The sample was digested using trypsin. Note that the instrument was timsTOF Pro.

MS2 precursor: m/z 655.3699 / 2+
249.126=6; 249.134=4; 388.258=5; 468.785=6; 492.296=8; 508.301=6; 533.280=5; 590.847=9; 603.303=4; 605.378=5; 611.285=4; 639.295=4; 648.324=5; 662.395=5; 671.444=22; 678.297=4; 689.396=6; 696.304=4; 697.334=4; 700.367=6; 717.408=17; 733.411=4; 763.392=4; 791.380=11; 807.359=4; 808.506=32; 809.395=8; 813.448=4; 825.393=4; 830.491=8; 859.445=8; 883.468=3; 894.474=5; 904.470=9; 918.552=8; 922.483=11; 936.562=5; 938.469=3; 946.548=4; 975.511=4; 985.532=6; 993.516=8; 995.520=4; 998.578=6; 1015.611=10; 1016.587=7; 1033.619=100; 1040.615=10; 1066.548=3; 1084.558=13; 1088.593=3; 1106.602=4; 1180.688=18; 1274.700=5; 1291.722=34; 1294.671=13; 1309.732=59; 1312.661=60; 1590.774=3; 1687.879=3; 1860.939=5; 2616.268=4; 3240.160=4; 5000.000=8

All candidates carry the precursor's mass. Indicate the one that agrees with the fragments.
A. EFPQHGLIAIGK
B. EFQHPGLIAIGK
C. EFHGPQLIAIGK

A
Counting the matched b and y ions gives 14 for A, 11 for B and 9 for C.

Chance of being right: 99%
What each peak is: 249.126 is a2 | 388.258 is y4 | 468.785 is y9^2 | 590.847 is y11^2 | 639.295 is b5 | 671.444 is y7 | 678.297 is b6-H2O | 696.304 is b6 | 791.380 is b7-H2O | 808.506 is y8 | 809.395 is b7 | 904.470 is b8-H2O | 922.483 is b8 | 936.562 is y9 | 975.511 is b9-H2O | 993.516 is b9 | 1016.587 is y10-NH3 | 1033.619 is y10 | 1088.593 is b10-H2O | 1106.602 is b10 | 1180.688 is y11 | 1309.732 is parent